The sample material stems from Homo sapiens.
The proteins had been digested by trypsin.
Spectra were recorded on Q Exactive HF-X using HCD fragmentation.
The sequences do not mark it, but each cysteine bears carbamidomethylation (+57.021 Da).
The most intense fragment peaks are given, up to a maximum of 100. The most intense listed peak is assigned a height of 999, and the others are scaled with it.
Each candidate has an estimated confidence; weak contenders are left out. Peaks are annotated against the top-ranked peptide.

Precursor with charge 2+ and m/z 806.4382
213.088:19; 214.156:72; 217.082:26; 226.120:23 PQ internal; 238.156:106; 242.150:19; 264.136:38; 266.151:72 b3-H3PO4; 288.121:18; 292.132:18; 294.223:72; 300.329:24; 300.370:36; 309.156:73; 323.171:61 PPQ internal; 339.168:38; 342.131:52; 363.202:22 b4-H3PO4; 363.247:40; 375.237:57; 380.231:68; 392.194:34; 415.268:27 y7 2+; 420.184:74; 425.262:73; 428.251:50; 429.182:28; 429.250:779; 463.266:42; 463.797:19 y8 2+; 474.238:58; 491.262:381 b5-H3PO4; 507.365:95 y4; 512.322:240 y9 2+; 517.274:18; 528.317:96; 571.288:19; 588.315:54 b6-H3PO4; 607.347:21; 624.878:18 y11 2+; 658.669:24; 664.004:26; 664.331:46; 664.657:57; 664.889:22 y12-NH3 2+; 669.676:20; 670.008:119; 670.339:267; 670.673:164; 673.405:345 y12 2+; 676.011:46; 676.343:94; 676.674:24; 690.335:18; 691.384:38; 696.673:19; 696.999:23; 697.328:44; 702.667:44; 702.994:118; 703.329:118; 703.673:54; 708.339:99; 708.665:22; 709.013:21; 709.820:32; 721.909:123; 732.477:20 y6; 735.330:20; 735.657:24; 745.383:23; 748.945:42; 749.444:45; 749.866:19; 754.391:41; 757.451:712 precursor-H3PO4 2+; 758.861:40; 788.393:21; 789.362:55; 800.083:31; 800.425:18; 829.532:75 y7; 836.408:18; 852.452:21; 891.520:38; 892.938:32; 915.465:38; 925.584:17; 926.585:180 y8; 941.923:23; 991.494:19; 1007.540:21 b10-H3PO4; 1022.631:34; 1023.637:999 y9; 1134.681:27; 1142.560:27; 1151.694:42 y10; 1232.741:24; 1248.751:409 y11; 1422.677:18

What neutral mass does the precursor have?
Neutral mass = 2 × (m/z − 1.00728) = 1610.862 Da.

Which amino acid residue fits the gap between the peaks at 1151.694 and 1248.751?
The residue mass of proline (P) is 97.053, which matches the gap of 97.057.

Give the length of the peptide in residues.
Number of residues: 14.

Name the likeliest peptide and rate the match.
VS[+79.9663]PPQPPPPQPPR[+6.0201]K[+4.0251] - 99%

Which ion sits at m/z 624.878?
The ion at m/z 624.878 is y11 2+, corresponding to the last 11 residues (PQPPPPQPPRK), charge 2+.

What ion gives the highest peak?
m/z 1023.637 is labelled y9, which refers to the last 9 residues (PPPPQPPRK), charge 1+.